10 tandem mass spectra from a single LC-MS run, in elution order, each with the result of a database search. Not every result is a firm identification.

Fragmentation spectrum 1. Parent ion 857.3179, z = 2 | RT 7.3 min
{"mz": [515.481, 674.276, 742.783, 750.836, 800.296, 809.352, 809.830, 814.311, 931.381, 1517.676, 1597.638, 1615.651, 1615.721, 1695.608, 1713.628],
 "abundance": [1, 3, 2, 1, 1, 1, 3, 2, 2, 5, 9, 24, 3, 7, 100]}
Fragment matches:
  674.276 y6
  931.381 y8 +EQ
  742.783 y12++
  800.296 y13++ +D
  814.311 b7-H3PO4
  1713.628 precursor
Proposed sequence: NDKS(ph)EEEQSSS(ph)SVK
Estimated probability: 0.25
Close rivals: NDKS(ph)EEEQSSSS(ph)VK 0.25; NDKS(ph)EEEQS(ph)SSSVK 0.20; NDKS(ph)EEEQSS(ph)SSVK 0.20
Localization is not certain.
Species: Homo sapiens

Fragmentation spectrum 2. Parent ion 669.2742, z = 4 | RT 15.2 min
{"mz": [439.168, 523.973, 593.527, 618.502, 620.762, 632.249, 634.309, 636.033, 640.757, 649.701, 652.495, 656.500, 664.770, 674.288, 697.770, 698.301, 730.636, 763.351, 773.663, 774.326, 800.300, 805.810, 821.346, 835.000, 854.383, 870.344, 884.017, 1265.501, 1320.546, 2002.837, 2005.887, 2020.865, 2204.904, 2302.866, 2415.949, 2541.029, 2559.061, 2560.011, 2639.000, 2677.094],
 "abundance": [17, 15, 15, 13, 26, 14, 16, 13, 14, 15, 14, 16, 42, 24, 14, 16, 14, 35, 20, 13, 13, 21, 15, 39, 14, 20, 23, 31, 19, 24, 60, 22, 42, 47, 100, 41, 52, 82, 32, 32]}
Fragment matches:
  634.309 y5
  763.351 y6 +E
  1265.501 y10
  697.770 y11++ +E
  805.810 y13++ +DT
  2020.865 y17
  674.288 y17+++
  2302.866 y19 +DS(ph)
  2415.949 y20 +L
  835.000 y21+++ +S
  2560.011 y22 +G
  640.757 b12++
  2002.837 y17-H2O
  2204.904 y19-H3PO4
  632.249 b12-NH3++
  664.770 precursor-H2O++++
Proposed sequence: NGSLDS(ph)PGKQDTEEDEEEDEKDK
Estimated probability: 0.80
Close rivals: NGS(ph)LDSPGKQDTEEDEEEDEKDK 0.05
Localization is not certain.
Species: Homo sapiens

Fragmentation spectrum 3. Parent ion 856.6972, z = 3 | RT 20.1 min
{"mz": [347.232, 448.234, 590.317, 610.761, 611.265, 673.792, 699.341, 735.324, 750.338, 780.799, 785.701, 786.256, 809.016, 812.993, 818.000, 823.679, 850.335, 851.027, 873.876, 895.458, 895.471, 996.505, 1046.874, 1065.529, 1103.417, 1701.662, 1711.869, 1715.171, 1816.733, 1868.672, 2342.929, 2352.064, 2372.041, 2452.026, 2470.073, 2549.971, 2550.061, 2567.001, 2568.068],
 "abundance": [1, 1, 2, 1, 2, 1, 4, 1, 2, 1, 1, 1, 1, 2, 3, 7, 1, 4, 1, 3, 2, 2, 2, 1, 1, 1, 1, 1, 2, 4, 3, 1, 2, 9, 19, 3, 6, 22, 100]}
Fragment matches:
  2342.929 y20
  610.761 b11-H3PO4++
  1816.733 b16-H2O
  851.027 precursor-NH3+++
  2568.068 precursor
  611.265 b11-H3PO4++ isotope
Proposed sequence: KPDGVKES(ph)TES(ph)SNTTIEDEDVK
Estimated probability: 0.15
Close rivals: KPDGVKEST(ph)ES(ph)SNTTIEDEDVK 0.10; KPDGVKES(ph)T(ph)ESSNTTIEDEDVK 0.05; another sequence or form 0.70
Localization is not certain.

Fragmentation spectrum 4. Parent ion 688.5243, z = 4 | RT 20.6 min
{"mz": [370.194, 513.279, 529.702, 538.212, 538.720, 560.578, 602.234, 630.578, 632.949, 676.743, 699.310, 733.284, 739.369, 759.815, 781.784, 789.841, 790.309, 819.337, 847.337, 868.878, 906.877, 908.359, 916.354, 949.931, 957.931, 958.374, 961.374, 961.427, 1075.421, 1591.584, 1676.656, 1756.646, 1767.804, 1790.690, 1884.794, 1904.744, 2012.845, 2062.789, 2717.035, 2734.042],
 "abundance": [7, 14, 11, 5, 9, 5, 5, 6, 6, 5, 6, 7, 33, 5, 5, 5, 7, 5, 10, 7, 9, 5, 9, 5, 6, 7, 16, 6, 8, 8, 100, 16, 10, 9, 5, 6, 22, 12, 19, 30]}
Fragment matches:
  676.743 y9++
  733.284 y10++ +L
  790.309 y11++ +N
  1676.656 y12 +P
  1790.690 y13 +N
  1904.744 y14 +N
  2062.789 y16 +SA
  602.234 b4
  847.337 b7 +SSA
  961.374 b8 +N
  1075.421 b9 +N
  538.212 b9++
  781.784 y11-NH3++
  529.702 b9-NH3++
  1756.646 b14-NH3
  819.337 a7
Proposed sequence: Y(ph)RTTSSANNPNLMY(ph)QDEC(cam)DRR
Estimated probability: 0.80
Close rivals: another sequence or form 0.20

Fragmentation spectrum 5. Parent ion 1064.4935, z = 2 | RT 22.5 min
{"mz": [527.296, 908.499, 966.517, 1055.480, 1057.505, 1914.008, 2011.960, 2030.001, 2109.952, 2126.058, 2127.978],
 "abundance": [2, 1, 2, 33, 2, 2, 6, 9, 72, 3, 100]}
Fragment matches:
  527.296 y5
  908.499 y10
  1055.480 precursor-H2O++
  2127.978 precursor
Proposed sequence: QRS(ph)PS(ph)PAPAPAPAAAAGPPTR
Estimated probability: 0.60
Close rivals: another sequence or form 0.40

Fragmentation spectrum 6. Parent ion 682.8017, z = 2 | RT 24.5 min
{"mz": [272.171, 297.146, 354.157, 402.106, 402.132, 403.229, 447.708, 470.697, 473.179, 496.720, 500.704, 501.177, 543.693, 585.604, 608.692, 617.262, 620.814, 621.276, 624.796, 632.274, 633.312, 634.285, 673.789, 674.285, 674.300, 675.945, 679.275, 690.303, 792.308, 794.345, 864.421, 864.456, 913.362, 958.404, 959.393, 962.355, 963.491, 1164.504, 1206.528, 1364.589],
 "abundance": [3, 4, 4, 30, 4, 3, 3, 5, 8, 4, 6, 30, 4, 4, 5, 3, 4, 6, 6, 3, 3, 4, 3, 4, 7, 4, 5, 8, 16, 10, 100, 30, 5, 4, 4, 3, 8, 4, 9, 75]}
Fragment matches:
  403.229 y3 +VER
  864.421 y7
  963.491 y8 +V
  1206.528 y9 +Y(ph)
  632.274 y10++ +G
  402.106 b3 +TGY(ph)
  501.177 b4 +V
  962.355 b8
  473.179 a4
  673.789 precursor-H2O++
  674.285 precursor-NH3++
  1364.589 precursor
Proposed sequence: TGY(ph)VPSNYVER
Estimated probability: 0.99
Modified residues: phosphorylation on Y3 | Elemental formula: C57H86N15O22P | Species: Homo sapiens

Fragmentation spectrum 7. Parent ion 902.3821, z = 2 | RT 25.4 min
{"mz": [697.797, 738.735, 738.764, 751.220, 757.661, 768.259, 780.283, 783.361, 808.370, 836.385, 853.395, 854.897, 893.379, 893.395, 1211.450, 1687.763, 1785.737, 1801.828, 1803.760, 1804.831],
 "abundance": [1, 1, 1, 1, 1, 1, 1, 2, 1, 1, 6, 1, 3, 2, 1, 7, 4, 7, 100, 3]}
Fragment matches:
  768.259 b7
  1211.450 b12
  783.361 b8-H3PO4
  853.395 precursor-H3PO4++
  893.379 precursor-H2O++
  1803.760 precursor
Proposed sequence: THSTSSS(ph)LGSGESPFSR
Estimated probability: 0.10
Close rivals: THSTS(ph)SSLGSGESPFSR 0.10; THS(ph)TSSSLGSGESPFSR 0.10; THSTSS(ph)SLGSGESPFSR 0.10; another sequence or form 0.60
Localization is not certain.

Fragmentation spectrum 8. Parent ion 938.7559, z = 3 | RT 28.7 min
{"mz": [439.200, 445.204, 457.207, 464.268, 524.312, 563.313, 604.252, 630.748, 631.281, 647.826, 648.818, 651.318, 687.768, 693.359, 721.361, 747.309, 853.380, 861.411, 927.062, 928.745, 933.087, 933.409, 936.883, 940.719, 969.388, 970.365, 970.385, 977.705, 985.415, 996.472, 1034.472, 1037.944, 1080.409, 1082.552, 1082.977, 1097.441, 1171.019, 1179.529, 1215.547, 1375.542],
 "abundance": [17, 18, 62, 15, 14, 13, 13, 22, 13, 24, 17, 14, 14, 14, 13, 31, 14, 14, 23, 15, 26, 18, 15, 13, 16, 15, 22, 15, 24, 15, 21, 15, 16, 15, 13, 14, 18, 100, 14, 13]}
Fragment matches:
  604.252 y4
  969.388 y7 +DSY
  1097.441 y8 +Q
  630.748 y9++ +Y
  687.768 y10++ +N
  936.883 y15++
  985.415 y16++ +P
  1179.529 y20++
  853.380 y22+++ +EA
  457.207 b4
  651.318 b6 +PP
  1080.409 y8-NH3
  1171.019 y20-NH3++
  439.200 b4-H2O
  933.087 precursor-NH3+++
  445.204 TTQN internal
Proposed sequence: QQEAPPPPPPATTQNYQDSYSY(ph)VR
Estimated probability: 0.80
Close rivals: QQEAPPPPPPATTQNYQDSY(ph)SYVR 0.10
Localization is not certain.
Species: Homo sapiens

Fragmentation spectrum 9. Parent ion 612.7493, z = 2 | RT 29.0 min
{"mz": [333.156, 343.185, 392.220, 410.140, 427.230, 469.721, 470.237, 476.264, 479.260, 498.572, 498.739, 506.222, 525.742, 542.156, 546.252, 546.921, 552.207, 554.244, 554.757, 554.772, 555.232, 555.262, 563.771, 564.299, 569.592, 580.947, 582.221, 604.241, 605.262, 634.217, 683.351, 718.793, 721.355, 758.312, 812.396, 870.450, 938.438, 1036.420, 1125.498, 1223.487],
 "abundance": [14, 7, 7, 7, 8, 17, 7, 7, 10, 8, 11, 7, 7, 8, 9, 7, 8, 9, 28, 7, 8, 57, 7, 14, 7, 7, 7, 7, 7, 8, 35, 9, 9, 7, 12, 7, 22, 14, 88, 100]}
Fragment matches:
  479.260 y4
  683.351 y6 +GF
  812.396 y7 +E
  1036.420 y9 +S(ph)G
  542.156 b5
  938.438 y9-H3PO4
  469.721 y9-H3PO4++
  563.771 precursor-H3PO4++
  604.241 precursor-NH3++
  333.156 GFQ internal
Proposed sequence: STS(ph)GEGFQFGK
Estimated probability: 0.90
Modified residues: phosphorylation on S3 | Elemental formula: C50H74N13O21P

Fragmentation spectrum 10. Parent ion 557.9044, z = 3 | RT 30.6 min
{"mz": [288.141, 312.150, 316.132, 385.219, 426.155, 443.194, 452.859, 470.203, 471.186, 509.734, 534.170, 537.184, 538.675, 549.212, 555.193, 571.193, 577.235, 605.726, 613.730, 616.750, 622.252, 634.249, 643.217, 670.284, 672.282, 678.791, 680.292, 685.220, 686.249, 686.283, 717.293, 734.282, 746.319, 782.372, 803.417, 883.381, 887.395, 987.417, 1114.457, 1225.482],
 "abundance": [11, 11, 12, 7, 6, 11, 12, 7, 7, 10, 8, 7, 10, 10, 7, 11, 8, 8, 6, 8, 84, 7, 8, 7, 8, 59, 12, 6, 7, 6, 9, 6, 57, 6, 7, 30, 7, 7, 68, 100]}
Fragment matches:
  746.319 y6
  883.381 y7 +H
  1114.457 y9 +C(cam)A
  622.252 y10++ +E
  678.791 y11++ +I
  316.132 b2 +EW
  672.282 y5-NH3
  549.212 y9-NH3++
  1225.482 y10-H2O
  613.730 y10-NH3++
  670.284 y11-NH3++
  426.155 C(cam)AHG internal
Proposed sequence: EWIEC(cam)AHGIGY(ph)TR
Estimated probability: 0.90
Modified residues: carbamidomethylation on C5 and phosphorylation on Y11 | Elemental formula: C70H103N20O24PS | Species: Homo sapiens

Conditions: The sample was prepared from Homo sapiens. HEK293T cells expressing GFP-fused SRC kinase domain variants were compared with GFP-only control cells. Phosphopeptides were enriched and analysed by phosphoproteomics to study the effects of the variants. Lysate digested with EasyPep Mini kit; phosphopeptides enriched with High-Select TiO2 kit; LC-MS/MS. Sample conditions: strain: HEK293T; material: cell lysate; extract: TiO2 phosphopeptide enrichment. Enzymatic digestion was performed using trypsin.